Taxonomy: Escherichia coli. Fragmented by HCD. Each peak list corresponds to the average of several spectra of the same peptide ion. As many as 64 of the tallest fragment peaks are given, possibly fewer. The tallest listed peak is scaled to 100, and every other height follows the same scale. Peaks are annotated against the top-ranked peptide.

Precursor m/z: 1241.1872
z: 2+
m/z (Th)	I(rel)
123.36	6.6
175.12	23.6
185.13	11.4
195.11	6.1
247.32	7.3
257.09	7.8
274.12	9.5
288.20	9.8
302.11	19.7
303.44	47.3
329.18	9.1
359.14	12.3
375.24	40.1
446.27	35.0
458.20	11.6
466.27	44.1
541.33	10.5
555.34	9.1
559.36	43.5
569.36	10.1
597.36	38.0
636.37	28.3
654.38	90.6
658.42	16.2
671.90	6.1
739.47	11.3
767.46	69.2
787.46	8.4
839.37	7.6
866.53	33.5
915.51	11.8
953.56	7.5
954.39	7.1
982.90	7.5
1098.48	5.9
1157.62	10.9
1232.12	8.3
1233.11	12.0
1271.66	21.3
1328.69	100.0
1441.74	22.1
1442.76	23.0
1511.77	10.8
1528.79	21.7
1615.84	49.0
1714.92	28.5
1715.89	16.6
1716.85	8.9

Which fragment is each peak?
1328.69 [y12+]; 654.38 [b7+]; 767.46 [b8+]; 1615.84 [y15+]; 466.27 [b5-H2O+]; 559.36 [y5+]; 375.24 [y3+]; 597.36 [b6+]; 446.27 [y4+]; 866.53 [b9+]; 1714.92 [y16+]; 636.37 [b7-H2O+]; 175.12 [y1+]; 1528.79 [y14+]; 1271.66 [y11+]; 658.42 [y6+]; 915.51 [y8+]; 185.13 [a2+]; 739.47 [a8+]; 1157.62 [y10+]; 1511.77 [y14-NH3+]; 569.36 [a6+]; 288.20 [y2+]; 329.18 [internal TGLG]; 787.46 [y7+]; 953.56 [b10+]; 195.11 [b2-H2O+]

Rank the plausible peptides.
(ac)-AVITGLGIVSSIGNNQQEVLASLR - 99%

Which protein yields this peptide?
3-oxoacyl-[acyl-carrier-protein] synthase 1 (fabB, P0A953), residues 4 to 27.

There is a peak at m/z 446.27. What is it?
The peak at m/z 446.27 belongs to y4+, i.e. the last 4 residues (ASLR), charge 1+.

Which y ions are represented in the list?
y1, y2, y3, y4, y5, y6, y7, y8, y10, y11, y12, y14, y15 and y16.